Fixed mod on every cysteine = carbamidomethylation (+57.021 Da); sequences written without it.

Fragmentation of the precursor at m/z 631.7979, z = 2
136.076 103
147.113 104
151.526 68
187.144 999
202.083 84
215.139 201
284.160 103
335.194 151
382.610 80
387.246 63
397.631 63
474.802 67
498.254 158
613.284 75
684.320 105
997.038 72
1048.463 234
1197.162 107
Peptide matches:
1. TLSNYADYSTK: firm, 99%
Modified residues: none
Calculated mass: 1261.5826 Da
Error: -1.1 ppm
Bond coverage: 6 of 10
Measured neutral mass: 1261.581 Da
Order not fixed by the main ion series: T1-L2, S3-Y5, S9-T10
Fragment matches:
imm Y: 136.076
y1: 147.113
a2: 187.144
internal SN: 202.083
b2: 215.139
b3-H2O: 284.160
y3: 335.194
y4: 498.254
y5: 613.284
y6: 684.320
y9: 1048.463

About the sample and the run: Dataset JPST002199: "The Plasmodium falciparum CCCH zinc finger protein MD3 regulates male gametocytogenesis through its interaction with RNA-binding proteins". The study asks how the CCCH zinc finger protein MD3 controls male gametocyte development in Plasmodium falciparum. Proximity labelling (BioID) of MD3 in gametocytes, followed by mass spectrometry of the biotinylated proteins, was used to map its interaction network. Conditions of this sample: organism: Plasmodium falciparum. Proteins were proteolysed with trypsin. Peptide fragmentation: HCD.